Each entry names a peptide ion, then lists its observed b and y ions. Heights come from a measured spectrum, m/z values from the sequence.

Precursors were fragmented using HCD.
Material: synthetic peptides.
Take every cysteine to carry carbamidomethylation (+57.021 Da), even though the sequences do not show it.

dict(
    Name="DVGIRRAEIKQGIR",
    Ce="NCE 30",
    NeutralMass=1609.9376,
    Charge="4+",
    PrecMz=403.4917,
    peaks=[
    (175.119,33,"y1"),
    (215.103,5,"b2"),
    (237.145,3,"y4^2+"),
    (288.203,7,"y2"),
    (301.193,4,"y5^2+"),
    (345.224,100,"y3"),
    (349.209,6,"b6^2+"),
    (357.735,7,"y6^2+"),
    (380.228,3,"b10^3+"),
    (422.914,17,"b11^3+"),
    (449.249,99,"b8^2+"),
    (457.775,3,"y8^2+"),
    (466.288,29,"y12^3+"),
    (473.283,50,"y4"),
    (499.311,3,"y13^3+"),
    (505.791,21,"b9^2+"),
    (569.838,76,"b10^2+"),
    (601.378,5,"y5")
]
)

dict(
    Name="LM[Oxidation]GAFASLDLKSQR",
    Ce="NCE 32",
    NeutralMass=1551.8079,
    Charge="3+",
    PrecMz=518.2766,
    peaks=[
    (175.119,11,"y1"),
    (259.656,6,"y4^2+"),
    (261.127,20,"b2"),
    (303.178,6,"y2"),
    (316.198,26,"y5^2+"),
    (318.148,12,"b3"),
    (373.711,8,"y6^2+"),
    (389.185,8,"b4"),
    (390.210,50,"y3"),
    (430.253,7,"y7^2+"),
    (473.769,35,"y8^2+"),
    (509.288,44,"y9^2+"),
    (518.305,59,"y4"),
    (536.254,2,"b5"),
    (582.822,59,"y10^2+"),
    (607.291,2,"b6"),
    (618.341,16,"y11^2+"),
    (631.389,31,"y5"),
    (646.852,100,"y12^2+"),
    (694.323,3,"b7"),
    (720.369,22,"y13^2+"),
    (746.416,47,"y6"),
    (859.500,20,"y7"),
    (922.434,2,"b9"),
    (946.532,45,"y8"),
    (1017.569,25,"y9"),
    (1164.637,9,"y10")
]
)

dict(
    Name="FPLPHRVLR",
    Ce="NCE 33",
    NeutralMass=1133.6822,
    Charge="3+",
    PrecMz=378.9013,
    peaks=[
    (175.119,19,"y1"),
    (245.128,2,"b2"),
    (288.203,5,"y2"),
    (340.719,6,"y5^2+"),
    (387.271,4,"y3"),
    (389.246,100,"y6^2+"),
    (445.788,32,"y7^2+"),
    (494.314,54,"y8^2+"),
    (543.373,1,"y4"),
    (777.484,6,"y6")
]
)

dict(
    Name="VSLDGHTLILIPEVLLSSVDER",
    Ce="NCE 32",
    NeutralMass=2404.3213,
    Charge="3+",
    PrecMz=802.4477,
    peaks=[
    (175.119,15,"y1"),
    (187.108,2,"b2"),
    (304.162,71,"y2"),
    (419.188,6,"y3"),
    (468.761,3,"b9^2+"),
    (518.257,9,"y4"),
    (525.303,7,"b10^2+"),
    (581.845,5,"b11^2+"),
    (605.289,39,"y5"),
    (609.299,8,"b6"),
    (622.330,20,"y11^2+"),
    (630.372,3,"b12^2+"),
    (678.872,3,"y12^2+"),
    (692.321,100,"y6"),
    (694.893,4,"b13^2+"),
    (710.347,14,"b7"),
    (744.427,4,"b14^2+"),
    (805.405,77,"y7"),
    (823.431,26,"b8"),
    (918.489,54,"y8"),
    (936.515,55,"b9"),
    (1017.557,25,"y9"),
    (1049.599,67,"b10"),
    (1051.591,6,"b20^2+"),
    (1146.600,10,"y10"),
    (1162.683,53,"b11"),
    (1243.653,64,"y11"),
    (1356.737,2,"y12"),
    (1388.778,5,"b13"),
    (1487.847,2,"b14")
]
)